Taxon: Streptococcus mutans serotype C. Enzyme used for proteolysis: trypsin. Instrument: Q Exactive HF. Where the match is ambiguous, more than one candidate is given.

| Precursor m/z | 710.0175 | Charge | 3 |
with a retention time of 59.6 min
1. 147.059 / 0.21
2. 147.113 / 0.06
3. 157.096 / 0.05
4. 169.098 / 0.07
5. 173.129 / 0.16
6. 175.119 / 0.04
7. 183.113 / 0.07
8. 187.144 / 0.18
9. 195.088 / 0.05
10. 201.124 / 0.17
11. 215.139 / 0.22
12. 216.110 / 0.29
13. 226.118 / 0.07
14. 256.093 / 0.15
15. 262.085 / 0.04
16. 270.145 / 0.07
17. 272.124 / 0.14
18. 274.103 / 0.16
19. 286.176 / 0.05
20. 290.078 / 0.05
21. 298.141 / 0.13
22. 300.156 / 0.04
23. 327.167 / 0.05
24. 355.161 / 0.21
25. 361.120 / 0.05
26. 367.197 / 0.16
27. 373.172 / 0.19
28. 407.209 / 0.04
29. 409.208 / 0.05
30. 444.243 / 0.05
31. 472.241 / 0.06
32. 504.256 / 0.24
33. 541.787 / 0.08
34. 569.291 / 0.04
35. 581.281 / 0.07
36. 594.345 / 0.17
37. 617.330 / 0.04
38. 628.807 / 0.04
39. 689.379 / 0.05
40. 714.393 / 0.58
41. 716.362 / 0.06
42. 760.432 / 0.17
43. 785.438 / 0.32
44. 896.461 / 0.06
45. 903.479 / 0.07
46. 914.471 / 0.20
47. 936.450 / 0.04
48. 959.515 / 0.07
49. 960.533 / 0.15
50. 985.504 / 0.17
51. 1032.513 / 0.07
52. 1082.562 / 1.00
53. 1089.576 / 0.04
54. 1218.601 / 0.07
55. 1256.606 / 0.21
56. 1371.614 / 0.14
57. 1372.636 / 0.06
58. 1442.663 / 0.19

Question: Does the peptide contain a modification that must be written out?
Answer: Yes. The peptide carries the following: propionamide on C10.

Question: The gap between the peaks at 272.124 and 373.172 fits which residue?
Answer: They sit 101.048 apart, and that matches threonine (T) (residue mass 101.048).

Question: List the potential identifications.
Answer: VGDTVTLADC[+71.0371]PAEAPLHGYK [probable]

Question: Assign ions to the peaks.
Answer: 147.113 y1; 157.096 b2; 169.098 internal PA; 173.129 internal TV-CO; 183.113 internal TV-H2O; 187.144 internal TL-CO; 195.088 internal HG; 201.124 internal TV; 215.139 internal TL; 256.093 internal GDT-H2O; 262.085 internal DC[+71.0371]-CO; 272.124 b3; 274.103 internal GDT; 286.176 internal TLA; 290.078 internal DC[+71.0371]; 298.141 internal PAE; 300.156 internal LAD; 355.161 b4-H2O; 361.120 internal ADC[+71.0371]; 367.197 y3; 373.172 b4; 444.243 a5; 472.241 b5; 504.256 y4; 541.787 y10++; 628.807 y11++; 714.393 y6; 785.438 y7; 896.461 y8-H2O; 914.471 y8; 985.504 y9; 1082.562 y10; 1256.606 y11; 1442.663 y13

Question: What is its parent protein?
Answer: Elongation factor 4 (lepA, Q8DTF3), residues 279 to 298.